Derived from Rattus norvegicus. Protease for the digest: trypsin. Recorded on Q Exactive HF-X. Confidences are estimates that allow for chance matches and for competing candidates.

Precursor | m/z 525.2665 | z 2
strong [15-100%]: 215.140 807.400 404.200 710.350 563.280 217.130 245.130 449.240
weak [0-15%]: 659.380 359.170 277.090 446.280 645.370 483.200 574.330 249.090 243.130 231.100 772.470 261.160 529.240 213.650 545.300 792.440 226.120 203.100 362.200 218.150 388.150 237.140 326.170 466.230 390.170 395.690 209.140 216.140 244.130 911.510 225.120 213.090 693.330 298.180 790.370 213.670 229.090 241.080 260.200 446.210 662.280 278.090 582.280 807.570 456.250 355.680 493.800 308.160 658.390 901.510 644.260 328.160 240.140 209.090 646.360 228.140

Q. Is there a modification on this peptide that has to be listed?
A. No, there is none to report.

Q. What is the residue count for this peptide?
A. 9 residues long.

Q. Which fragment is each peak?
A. 261.160 = y2, 362.200 = y3, 449.240 = y4, 225.120 = y4(2+), 563.280 = y5, 710.350 = y6, 355.680 = y6(2+), 807.400 = y7, 404.200 = y7(2+), 243.130 = b2, 244.130 = y2-17, 693.330 = y6-17, 790.370 = y7-17, 395.690 = y7-17(2+), 215.140 = a2, 245.130 = internal PF, 359.170 = internal PFN

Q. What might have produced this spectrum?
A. EIPFNSTNK
Confidence: 99%

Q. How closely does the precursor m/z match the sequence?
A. Referenced to the computed m/z of 525.2667, the error is -0.5 ppm.

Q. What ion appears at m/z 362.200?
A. The ion y3 accounts for m/z 362.200: the last 3 residues (TNK), charge 1+.

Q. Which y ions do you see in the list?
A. y2, y3, y4, y5, y6 and y7.

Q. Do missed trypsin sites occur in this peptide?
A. Missed sites: 0.